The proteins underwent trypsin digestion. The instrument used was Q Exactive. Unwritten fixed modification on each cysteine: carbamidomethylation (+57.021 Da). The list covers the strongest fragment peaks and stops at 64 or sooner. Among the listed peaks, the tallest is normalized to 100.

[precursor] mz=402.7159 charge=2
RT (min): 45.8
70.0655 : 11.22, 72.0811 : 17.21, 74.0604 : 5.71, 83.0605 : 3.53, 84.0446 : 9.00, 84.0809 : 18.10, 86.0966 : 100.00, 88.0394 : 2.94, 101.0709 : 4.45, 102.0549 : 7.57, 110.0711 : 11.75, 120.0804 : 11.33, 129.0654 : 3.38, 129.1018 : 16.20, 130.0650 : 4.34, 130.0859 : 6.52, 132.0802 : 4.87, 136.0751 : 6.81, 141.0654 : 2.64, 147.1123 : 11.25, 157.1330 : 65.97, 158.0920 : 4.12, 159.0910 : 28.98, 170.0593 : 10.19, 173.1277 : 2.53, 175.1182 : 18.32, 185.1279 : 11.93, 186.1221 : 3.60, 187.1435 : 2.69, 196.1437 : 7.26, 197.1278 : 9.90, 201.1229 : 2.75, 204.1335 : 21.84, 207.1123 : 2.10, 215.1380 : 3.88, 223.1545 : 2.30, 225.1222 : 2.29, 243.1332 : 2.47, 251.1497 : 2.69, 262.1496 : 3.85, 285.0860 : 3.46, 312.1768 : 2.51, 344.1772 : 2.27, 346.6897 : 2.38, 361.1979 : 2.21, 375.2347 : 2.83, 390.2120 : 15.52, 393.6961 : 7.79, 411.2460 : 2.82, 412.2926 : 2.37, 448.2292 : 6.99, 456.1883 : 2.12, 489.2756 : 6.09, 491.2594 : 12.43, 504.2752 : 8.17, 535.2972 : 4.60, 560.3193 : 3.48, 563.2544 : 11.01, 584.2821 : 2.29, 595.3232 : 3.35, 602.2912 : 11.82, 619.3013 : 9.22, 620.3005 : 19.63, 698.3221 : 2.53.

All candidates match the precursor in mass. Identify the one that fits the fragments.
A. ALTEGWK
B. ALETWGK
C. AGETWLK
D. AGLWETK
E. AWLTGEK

The answer is ALETWGK, option B.

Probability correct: 98%
Matched peaks: 147.1123 [y(1)] | 204.1335 [y(2)] | 390.2120 [y(3)] | 491.2594 [y(4)] | 620.3005 [y(5)] | 185.1279 [b(2)] | 129.1018 [y(1)-H2O] | 130.0859 [y(1)-NH3] | 186.1221 [y(2)-H2O] | 602.2912 [y(5)-H2O] | 157.1330 [a(2)] | 215.1380 [int LE-CO] | 225.1222 [int LE-H2O] | 243.1332 [int LE] | 74.0604 [immonium T] | 84.0446 [immonium E-H2O] | 84.0809 [immonium K-NH3] | 86.0966 [immonium L/I] | 102.0549 [immonium E] | 159.0910 [immonium W]